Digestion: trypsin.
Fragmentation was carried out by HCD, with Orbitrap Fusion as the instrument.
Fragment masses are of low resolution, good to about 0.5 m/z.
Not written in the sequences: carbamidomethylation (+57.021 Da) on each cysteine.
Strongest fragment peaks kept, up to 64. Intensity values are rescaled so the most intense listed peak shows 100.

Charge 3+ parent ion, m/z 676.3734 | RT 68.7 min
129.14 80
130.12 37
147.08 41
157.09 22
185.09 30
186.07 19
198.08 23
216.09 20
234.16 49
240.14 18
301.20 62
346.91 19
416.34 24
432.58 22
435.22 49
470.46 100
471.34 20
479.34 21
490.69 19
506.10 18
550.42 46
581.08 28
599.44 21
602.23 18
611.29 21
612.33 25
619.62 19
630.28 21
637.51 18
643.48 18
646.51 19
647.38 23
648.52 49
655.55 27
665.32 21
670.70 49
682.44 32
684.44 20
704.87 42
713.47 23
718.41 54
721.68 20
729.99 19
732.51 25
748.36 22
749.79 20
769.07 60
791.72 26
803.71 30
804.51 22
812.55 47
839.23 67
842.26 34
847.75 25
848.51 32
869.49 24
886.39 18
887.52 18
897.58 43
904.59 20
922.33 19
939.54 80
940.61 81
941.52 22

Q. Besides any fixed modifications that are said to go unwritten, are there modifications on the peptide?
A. Nope.

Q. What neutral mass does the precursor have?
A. 2026.098 Da = 3 × (m/z − 1.00728).

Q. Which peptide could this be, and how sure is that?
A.
1. LRGYLDQQLAHLQSAVSK (very strong, 99%)

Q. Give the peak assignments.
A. 147.08 (y1 +K), 234.16 (y2 +S), 732.51 (y7), 869.49 (y8 +H), 435.22 (y8++), 940.61 (y9 +A), 655.55 (y12++ +QQL), 718.41 (b6), 648.52 (b11++), 704.87 (b12++ +L), 769.07 (b13++ +Q), 812.55 (b14++ +S), 897.58 (b16++ +AV), 129.14 (y1-H2O), 216.09 (y2-H2O), 470.46 (b12+++ or y9++), 670.70 (prec-H2O+++), 941.52 (y9 iso1)

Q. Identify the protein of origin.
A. Cobaltochelatase subunit CobT (cobT, A0A7Y7QZ02, Sphingomonas sanguinis), residues 328 to 345 (other genes whose proteins hold it: 3).

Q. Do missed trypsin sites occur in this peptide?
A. The enzyme failed to cut after R2, giving a count of 1.